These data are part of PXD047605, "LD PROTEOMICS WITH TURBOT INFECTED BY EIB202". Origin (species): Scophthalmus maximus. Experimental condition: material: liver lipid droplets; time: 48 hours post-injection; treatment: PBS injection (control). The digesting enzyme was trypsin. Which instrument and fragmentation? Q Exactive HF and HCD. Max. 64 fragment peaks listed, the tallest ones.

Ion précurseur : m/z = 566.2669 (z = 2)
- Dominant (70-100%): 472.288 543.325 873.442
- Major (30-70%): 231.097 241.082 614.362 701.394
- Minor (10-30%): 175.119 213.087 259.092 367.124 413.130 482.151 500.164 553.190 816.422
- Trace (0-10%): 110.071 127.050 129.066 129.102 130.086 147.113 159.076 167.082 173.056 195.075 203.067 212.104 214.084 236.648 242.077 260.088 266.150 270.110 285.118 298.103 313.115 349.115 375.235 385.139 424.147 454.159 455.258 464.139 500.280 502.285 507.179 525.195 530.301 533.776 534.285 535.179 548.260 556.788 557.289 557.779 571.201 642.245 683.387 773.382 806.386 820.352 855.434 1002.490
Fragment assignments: 175.119 y1 +R, 375.235 y3 +TV, 472.288 y4 +P, 543.325 y5 +A, 614.362 y6 +A, 701.394 y7 +S, 816.422 y8 +D, 873.442 y9 +G, 1002.490 y10 +E, 259.092 b2 +EE, 455.258 y4-NH3, 683.387 y7-H2O, 855.434 y9-H2O, 241.082 b2-H2O, 298.103 b3-H2O, 413.130 b4-H2O, 500.164 b5-H2O, 571.201 b6-H2O, 231.097 a2, 159.076 int. SA, 173.056 int. GD, 203.067 int. DS, 242.077 int. GDS-H2O, 260.088 int. GDS
Proposed sequence: EEGDSAAPTVR (confidence 99%)
Modified residues: none | Chemical formula: C45H74N14O20 | Calculated monoisotopic mass: 1130.5204 Da | Precursor error: -1.0 ppm | Matched intensity: 72% | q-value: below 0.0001